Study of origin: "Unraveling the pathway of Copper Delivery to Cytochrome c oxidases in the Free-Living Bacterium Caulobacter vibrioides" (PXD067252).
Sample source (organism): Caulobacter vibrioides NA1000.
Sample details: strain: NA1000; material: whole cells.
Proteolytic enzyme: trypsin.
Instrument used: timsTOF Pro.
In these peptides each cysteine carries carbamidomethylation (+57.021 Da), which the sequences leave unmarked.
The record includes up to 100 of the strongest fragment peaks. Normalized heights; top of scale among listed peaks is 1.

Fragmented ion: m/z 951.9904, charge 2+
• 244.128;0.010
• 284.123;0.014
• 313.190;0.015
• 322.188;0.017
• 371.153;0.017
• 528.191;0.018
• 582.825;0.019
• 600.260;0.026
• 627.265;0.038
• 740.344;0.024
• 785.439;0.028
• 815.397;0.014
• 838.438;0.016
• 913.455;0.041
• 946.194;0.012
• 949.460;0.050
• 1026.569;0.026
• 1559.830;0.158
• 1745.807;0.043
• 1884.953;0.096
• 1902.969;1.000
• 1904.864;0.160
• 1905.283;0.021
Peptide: EVDPDAIHAAVSNALQPR
Estimated confidence: probable
Could also be: n/a
Molecular formula: C81H131N25O28
Monoisotopic mass: 1901.9595 Da
Bond coverage: 5 of 17
From protein: DNA translocase FtsK (ftsK, Q9A262)
Organism: Caulobacter vibrioides
Residues whose order the peaks leave open: E1-D3, P4-A6, A9-V11, S12-R18
Identified fragments:
- b6, 627.265
- b7, 740.344
- y7, 785.439
- y10, 1026.569
- y15, 1559.830
- p, 1902.969